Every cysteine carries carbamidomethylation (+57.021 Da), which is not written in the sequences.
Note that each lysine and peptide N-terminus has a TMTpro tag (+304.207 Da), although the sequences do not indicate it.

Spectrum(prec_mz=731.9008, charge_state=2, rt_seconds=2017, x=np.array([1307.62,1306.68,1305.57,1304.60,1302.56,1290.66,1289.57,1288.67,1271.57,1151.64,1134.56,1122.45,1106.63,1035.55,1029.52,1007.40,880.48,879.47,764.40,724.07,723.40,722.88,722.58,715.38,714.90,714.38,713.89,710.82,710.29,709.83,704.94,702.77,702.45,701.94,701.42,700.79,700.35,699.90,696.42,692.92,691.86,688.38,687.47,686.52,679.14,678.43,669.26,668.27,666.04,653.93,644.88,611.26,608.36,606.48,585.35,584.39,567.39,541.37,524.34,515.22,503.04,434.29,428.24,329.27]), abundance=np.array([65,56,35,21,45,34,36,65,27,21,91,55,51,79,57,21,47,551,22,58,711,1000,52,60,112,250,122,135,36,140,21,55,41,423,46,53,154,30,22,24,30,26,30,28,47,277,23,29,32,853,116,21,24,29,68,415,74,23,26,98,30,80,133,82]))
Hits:
1) EATSADRVPGR: 0.99
Modifications: only the fixed ones; Theoretical neutral mass: 1461.7860 Da; Mass error: +0.7 ppm; Matched intensity: 42%; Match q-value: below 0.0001; Source protein: PF00070 family, FAD-dependent NAD(P)-disulfide oxidoreductase (KY5_7475, A0A291QM00); Protein positions: 168-178; Observed mass: 1461.787 Da
Peak identities: 329.27: y3, 428.24: y4, 434.29: b1, 515.22: y10²⁺, 567.39: y5-NH3, 584.39: y5, 585.35: y5+i, 606.48: b3, 644.88: b10²⁺, 722.88: precursor-H2O²⁺, 764.40: b5, 879.47: b6, 880.48: b6+i, 1029.52: y10, 1035.55: b7, 1106.63: a8, 1134.56: b8, 1271.57: b10-NH3, 1288.67: b10, 1289.57: b10+i

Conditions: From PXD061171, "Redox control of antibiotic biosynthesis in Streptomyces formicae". The sample was sourced from Streptomyces formicae. Sample details: material: whole-cell biomass; medium: SFM agar; time: 5 days growth. The proteins were cleaved with trypsin. Precursors were fragmented using CID; instrument: Orbitrap Eclipse. Fragment masses are of low resolution, good to about 0.5 m/z.